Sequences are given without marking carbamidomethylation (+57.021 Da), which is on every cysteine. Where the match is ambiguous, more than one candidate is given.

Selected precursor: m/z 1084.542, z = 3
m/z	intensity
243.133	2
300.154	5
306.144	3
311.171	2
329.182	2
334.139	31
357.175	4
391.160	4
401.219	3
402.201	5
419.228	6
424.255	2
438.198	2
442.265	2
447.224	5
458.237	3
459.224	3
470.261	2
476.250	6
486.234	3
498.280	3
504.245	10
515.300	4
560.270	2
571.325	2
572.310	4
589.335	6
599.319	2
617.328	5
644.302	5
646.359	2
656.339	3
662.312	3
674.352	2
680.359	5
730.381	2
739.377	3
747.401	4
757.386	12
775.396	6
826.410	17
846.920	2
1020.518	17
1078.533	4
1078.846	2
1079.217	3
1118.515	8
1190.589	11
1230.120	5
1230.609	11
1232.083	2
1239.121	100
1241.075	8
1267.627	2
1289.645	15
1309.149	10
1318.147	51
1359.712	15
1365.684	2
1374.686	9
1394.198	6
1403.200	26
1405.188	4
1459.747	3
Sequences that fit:
  FGEIGLGTPPQN(+0.98)FTVAFDTGSSNLWVPSRR (prob. 75%)
  FGEIGLGTPPQ(+0.98)NFTVAFDTGSSNLWVPSRR (prob. 15%)
Protein: Napsin-A (NAPSA, O96009)
Protein positions: 79-108
Organism: Homo sapiens
Measured neutral mass: 3250.604 Da
Annotated peaks (first sequence):
- 243.133: EI internal
- 300.154: GEI internal
- 306.144: a3
- 329.182: GLGT internal
- 334.139: b3
- 357.175: GEIG internal
- 391.160: QN(+0.98)F internal
- 402.201: SSNL internal
- 419.228: a4
- 438.198: PPQN(+0.98) internal
- 447.224: b4
- 476.250: a5
- 486.234: b5-H2O
- 498.280: y4-NH3
- 504.245: b5
- 515.300: y4
- 589.335: a6
- 599.319: b6-H2O
- 617.328: b6
- 646.359: a7
- 656.339: b7-H2O
- 674.352: b7
- 680.359: y12^2
- 747.401: a8
- 757.386: b8-H2O
- 775.396: b8
- 846.920: y15^2
- 1020.518: y18^2
- 1078.533: prec-H2O^3
- 1190.589: y21^2
- 1230.609: y22-NH3^2
- 1239.121: y22^2
- 1289.645: y23^2
- 1309.149: y24-H2O^2
- 1318.147: y24^2
- 1359.712: y12
- 1365.684: y25-H2O^2
- 1374.686: y25^2
- 1394.198: y26-H2O^2
- 1403.200: y26^2
- 1459.747: y27^2

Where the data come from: Sample origin: Homo sapiens. Sample details: material: lung tissue; clinical group: lung adenocarcinoma tumor; method: nanoLC-MS/MS, Q Exactive Plus, data-dependent, label-free. Ions fragmented via HCD.